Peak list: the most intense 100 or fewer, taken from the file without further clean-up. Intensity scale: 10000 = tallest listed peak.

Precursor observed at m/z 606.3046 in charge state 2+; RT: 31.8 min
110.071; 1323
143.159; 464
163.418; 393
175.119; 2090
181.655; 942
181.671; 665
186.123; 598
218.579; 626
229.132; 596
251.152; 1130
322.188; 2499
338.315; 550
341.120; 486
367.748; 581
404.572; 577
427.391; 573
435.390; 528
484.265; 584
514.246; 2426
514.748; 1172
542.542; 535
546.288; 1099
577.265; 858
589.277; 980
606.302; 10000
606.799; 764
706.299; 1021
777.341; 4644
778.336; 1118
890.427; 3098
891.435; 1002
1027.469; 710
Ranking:
1. LAHLAEGSEER (confidence 99%)
Modified residues: none
Error: +0.4 ppm
Source protein: Nitrate reductase alpha subunit (narG, P9WJQ3)
Neutral mass: 1210.595 Da
Order taken from the database: L1-A2, G7-E10
Peak identities: y7 at 777.34 | y8 at 890.43 | b3 at 322.19 | y9++ at 514.25 | y1 at 175.12 | imm H at 110.07 | y9++ M+1 at 514.75 | internal HL at 251.15 | y6 at 706.30 | y8 M+1 at 891.44 | y5 at 577.27 | y9 at 1027.47

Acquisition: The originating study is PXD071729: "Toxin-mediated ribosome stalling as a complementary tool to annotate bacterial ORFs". Source organism: Mycobacterium tuberculosis H37Rv. Proteins were cut into peptides with trypsin. Data were collected on Orbitrap Eclipse.